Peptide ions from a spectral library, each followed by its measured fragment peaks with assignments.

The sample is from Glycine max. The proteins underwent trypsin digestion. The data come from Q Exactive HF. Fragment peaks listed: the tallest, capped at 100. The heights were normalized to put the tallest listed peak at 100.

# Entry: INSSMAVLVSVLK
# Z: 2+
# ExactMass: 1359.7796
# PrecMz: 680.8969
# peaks
[102.056, 7]
[104.053, 25] Imm-M
[110.072, 10]
[120.081, 30]
[124.076, 6]
[129.066, 6]
[129.102, 45] y1-H2O
[130.065, 17]
[130.086, 16] y1-NH3
[136.076, 13]
[141.102, 15]
[143.118, 9] internal AV-CO
[147.113, 37] y1
[155.118, 7]
[157.061, 8]
[170.060, 9]
[171.112, 11] internal AV
[174.088, 13] internal NS-CO
[175.119, 7]
[183.113, 53]
[185.164, 6] internal VL-CO
[187.107, 12] internal VS
[199.181, 6]
[200.139, 23] a2
[202.082, 37] internal NS
[211.107, 45] b2-NH3
[213.159, 15] internal VL
[215.139, 6]
[219.080, 6] internal SM
[221.128, 6]
[228.134, 100] b2
[242.186, 6] y2-H2O
[253.093, 10]
[260.197, 36] y2
[268.165, 8]
[270.145, 8]
[271.103, 19] internal NSS-H2O
[282.181, 8] internal LVS-H2O
[284.197, 16] internal AVL
[288.101, 11] internal SSM-H2O
[289.115, 6] internal NSS
[290.117, 10] internal SMA
[297.156, 13] b3-H2O
[298.139, 7] b3-NH3
[300.191, 10] internal LVS
[302.153, 10] internal MAV
[306.112, 7] internal SSM
[315.166, 20] b3
[339.166, 11]
[339.205, 6]
[349.150, 9]
[357.176, 13]
[359.265, 15] y3
[366.178, 10]
[367.158, 13]
[371.177, 4]
[377.148, 16] internal SSMA
[381.250, 20]
[383.264, 8] internal AVLV
[384.186, 10] b4-H2O
[385.116, 6]
[385.173, 7] b4-NH3
[389.185, 7] internal SMAV
[399.259, 14] internal VLVS
[402.143, 9]
[403.129, 6]
[415.237, 9] internal MAVL
[439.229, 6]
[446.297, 67] y4
[452.285, 14]
[457.242, 8]
[458.207, 10]
[470.299, 6]
[474.165, 10]
[476.217, 17]
[484.257, 6]
[491.188, 6]
[502.269, 8]
[545.237, 6]
[545.365, 37] y5
[551.355, 11]
[556.315, 6]
[571.288, 10]
[583.325, 9]
[589.302, 18]
[601.338, 7]
[644.304, 6]
[658.329, 6]
[658.449, 52] y6
[670.356, 7]
[686.310, 6] b7-NH3
[688.362, 8]
[757.386, 9]
[757.516, 39] y7
[828.554, 62] y8
[959.595, 27] y9
[1046.631, 21] y10
[1133.660, 40] y11
[1247.703, 17] y12
[1248.682, 9]
Chance of being right: 99%

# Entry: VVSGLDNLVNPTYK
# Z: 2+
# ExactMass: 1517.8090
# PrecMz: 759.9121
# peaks
[110.072, 3]
[120.081, 3]
[129.102, 7] y1-H2O
[130.086, 4] y1-NH3
[136.076, 7] Imm-Y
[143.118, 3] internal GL-CO
[145.061, 4] internal SG
[147.113, 9] y1
[157.061, 1]
[169.097, 1] internal VS-H2O
[171.114, 4] internal GL
[171.149, 100] a2
[181.097, 4] internal PT-H2O
[187.107, 7] internal VS
[195.076, 1]
[199.108, 5] internal PT
[199.144, 42] b2
[212.103, 5] internal NP
[213.123, 1]
[214.119, 3] internal VN
[226.119, 4] internal VSG-H2O
[228.133, 2] internal NL
[229.119, 2] internal LD
[230.077, 6] internal DN
[230.150, 2]
[239.212, 2]
[244.129, 5] internal VSG
[258.144, 11] internal SGL
[267.207, 4]
[268.164, 1] b3-H2O
[286.140, 2] internal GLD
[286.175, 6] b3
[292.165, 2] y2-H2O
[295.140, 4] internal NPT-H2O
[310.175, 20] y2
[311.136, 1]
[313.149, 2] internal NPT
[325.185, 5] b4-H2O
[327.203, 4] internal NLV
[329.222, 5]
[343.160, 9] internal LDN
[343.198, 3] b4
[357.213, 7] internal VSGL
[362.172, 1] internal PTY
[373.171, 12] internal SGLD
[393.211, 3] y3-H2O
[411.220, 6] y3
[421.206, 3]
[428.286, 3]
[442.186, 3]
[442.235, 1]
[452.177, 1]
[454.228, 1]
[458.202, 2]
[469.202, 1]
[470.187, 10]
[472.238, 2]
[476.215, 1] internal NPTY
[487.212, 3]
[490.267, 8] y4-H2O
[496.241, 1]
[504.239, 1]
[508.277, 64] y4
[513.265, 3]
[553.296, 1] b6-H2O
[555.275, 3]
[557.269, 1]
[560.270, 1]
[565.258, 1]
[569.258, 3]
[571.302, 1] b6
[572.300, 3]
[582.287, 3]
[583.272, 8]
[587.275, 3]
[595.309, 1]
[600.299, 7]
[604.305, 4] y5-H2O
[605.295, 6] y5-NH3
[622.319, 40] y5
[654.340, 3]
[664.326, 1]
[682.339, 5]
[699.360, 3]
[721.387, 30] y6
[781.403, 1] b8-NH3
[796.377, 3]
[798.419, 3]
[813.396, 1]
[834.472, 11] y7
[931.493, 2] y8-NH3
[948.514, 13] y8
[1045.521, 1] y9-H2O
[1046.505, 2] y9-NH3
[1063.540, 20] y9
[1065.529, 3]
[1176.612, 4]
[1233.645, 8] y11
[1303.624, 3]
[1320.677, 24] y12
Chance of being right: 99%

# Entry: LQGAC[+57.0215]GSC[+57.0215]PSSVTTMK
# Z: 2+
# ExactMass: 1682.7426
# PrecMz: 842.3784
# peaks
[131.117, 52]
[132.879, 8]
[133.042, 18] Imm-C(cam)
[147.112, 17] y1
[186.085, 11] internal QG
[225.124, 22] b2-NH3
[242.149, 55] b2
[257.123, 12] internal QGA
[299.172, 68] b3
[370.207, 16] b4
[379.201, 18] y3
[480.249, 25] y4
[850.430, 100] y8
[1010.475, 25] y9
[1154.527, 61] y11
[1314.550, 69] y12
[1442.622, 62] y14
Chance of being right: 99%

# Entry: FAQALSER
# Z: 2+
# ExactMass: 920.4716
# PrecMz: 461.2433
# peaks
[70.066, 2]
[84.045, 11] Imm-E-H2O
[86.097, 11] Imm-L/I
[89.071, 3]
[101.071, 29] Imm-Q
[120.081, 100] Imm-F
[154.097, 1]
[155.082, 2]
[172.107, 2] internal AQ-CO
[175.119, 16] y1
[182.092, 2]
[183.077, 3]
[191.118, 37] a2
[200.103, 8] internal AQ
[219.113, 13] b2
[236.140, 2]
[269.124, 2]
[271.140, 3] internal AQA
[304.161, 4] y2
[343.185, 12] y6-H2O++
[347.171, 5] b3
[374.167, 4] y3-NH3
[391.193, 20] y3
[504.277, 16] y4
[575.314, 32] y5
[685.361, 2] y6-H2O
[686.346, 10] y6-NH3
[703.373, 21] y6
[739.373, 2]
[774.409, 9] y7
Chance of being right: 99%

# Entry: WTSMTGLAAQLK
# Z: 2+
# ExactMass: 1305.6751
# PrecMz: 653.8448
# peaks
[101.071, 9] Imm-Q
[104.053, 6] Imm-M
[110.072, 5]
[120.081, 28]
[129.066, 6]
[129.102, 20] y1-H2O
[130.065, 60]
[130.086, 9] y1-NH3
[132.081, 16]
[136.076, 24]
[143.082, 5] internal AA
[143.117, 4]
[144.081, 6]
[147.113, 19] y1
[157.134, 5]
[159.092, 100] Imm-W
[170.060, 11]
[170.096, 16]
[171.077, 4] internal TS-H2O
[173.128, 9]
[175.119, 4]
[187.087, 11]
[188.106, 4]
[189.087, 4] internal TS
[190.069, 10]
[191.085, 5] internal SM-CO
[191.117, 16]
[197.107, 5]
[198.092, 4]
[199.087, 4]
[200.104, 7] internal AQ
[200.139, 15]
[201.123, 2]
[205.098, 4]
[215.118, 16]
[215.139, 5]
[216.113, 10]
[219.080, 3] internal SM
[219.113, 10]
[223.108, 4]
[228.134, 8]
[233.094, 5] internal MT
[242.128, 21]
[242.150, 7] internal QL
[243.113, 18]
[249.160, 4]
[253.097, 7]
[258.107, 3]
[260.139, 19] a2
[260.197, 13] y2
[270.123, 12] b2-H2O
[271.107, 23]
[271.138, 7] internal AAQ
[272.160, 2] internal TGL
[276.133, 7]
[277.155, 2]
[288.135, 14] b2
[291.116, 10]
[296.106, 2]
[301.100, 4]
[302.115, 4] internal TSM-H2O
[310.176, 2]
[313.186, 5] internal AQL
[319.110, 8]
[320.126, 2] internal TSM
[325.187, 5]
[327.204, 2]
[339.144, 4]
[340.131, 4]
[357.155, 26] b3-H2O
[370.243, 9] y3-H2O
[371.229, 9] y3-NH3
[375.166, 6] b3
[384.223, 4] internal LAAQ
[388.255, 13] y3
[414.232, 3]
[441.243, 2]
[459.292, 24] y4
[505.260, 5]
[524.275, 3]
[530.330, 23] y5
[542.297, 2]
[543.259, 5]
[561.269, 4]
[614.297, 5]
[618.342, 5]
[632.305, 4]
[643.406, 5]
[700.435, 20] y7
[717.410, 4]
[783.463, 5]
[801.482, 26] y8
[932.520, 9] y9
[933.504, 4]
[971.540, 6]
[1001.537, 3] y10-H2O
[1019.555, 40] y10
[1021.545, 5]
[1087.589, 2]
[1120.600, 11] y11
Chance of being right: 99%